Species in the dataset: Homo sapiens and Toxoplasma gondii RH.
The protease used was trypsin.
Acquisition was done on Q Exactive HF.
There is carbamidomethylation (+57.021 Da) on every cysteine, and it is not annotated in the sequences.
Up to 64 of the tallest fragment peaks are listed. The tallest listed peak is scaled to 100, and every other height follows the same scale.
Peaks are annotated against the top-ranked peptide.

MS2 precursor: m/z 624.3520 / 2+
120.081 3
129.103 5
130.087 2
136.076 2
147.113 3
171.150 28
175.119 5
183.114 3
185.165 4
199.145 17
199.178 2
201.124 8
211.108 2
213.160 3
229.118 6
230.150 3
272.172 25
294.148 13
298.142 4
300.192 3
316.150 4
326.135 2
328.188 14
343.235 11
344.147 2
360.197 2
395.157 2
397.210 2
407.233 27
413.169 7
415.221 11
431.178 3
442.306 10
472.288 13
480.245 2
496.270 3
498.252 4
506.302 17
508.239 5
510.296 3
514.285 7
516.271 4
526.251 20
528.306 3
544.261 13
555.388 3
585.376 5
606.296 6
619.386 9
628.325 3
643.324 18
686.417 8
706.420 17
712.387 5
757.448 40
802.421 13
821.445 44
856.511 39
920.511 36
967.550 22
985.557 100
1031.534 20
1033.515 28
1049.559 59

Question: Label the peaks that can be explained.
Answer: 147.113: y1 +K | 294.148: y2 +M[+15.9949] | 407.233: y3 +L | 506.302: y4 +V | 619.386: y5 +L | 706.420: y6 +S | 821.445: y7 +D | 920.511: y8 +V | 1049.559: y9 +E | 199.145: b2 +VV | 328.188: b3 +E | 129.103: y1-H2O | 130.087: y1-NH3 | 230.150: y2-CH4SO | 343.235: y3-CH4SO | 442.306: y4-CH4SO | 555.388: y5-CH4SO | 757.448: y7-CH4SO | 856.511: y8-CH4SO | 985.557: y9-CH4SO | 171.150: a2 | 300.192: a3 | 298.142: internal DSL-H2O | 316.150: internal DSL | 326.135: internal EVD-H2O | 344.147: internal EVD | 360.197: internal VLM[+15.9949] | 415.221: internal VDSL | 431.178: internal EVDS

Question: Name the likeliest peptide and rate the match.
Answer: VVEVDSLVLM[+15.9949]K, secure

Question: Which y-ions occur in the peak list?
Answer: y1, y2, y3, y4, y5, y6, y7, y8 and y9.

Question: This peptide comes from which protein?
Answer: Eukaryotic translation initiation factor 3 subunit H (TGVEG_251500, B6KHR8, Toxoplasma gondii), residues 253 to 263; the same sequence is also encoded elsewhere (other genes: 1).

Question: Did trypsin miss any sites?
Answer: Count: 0.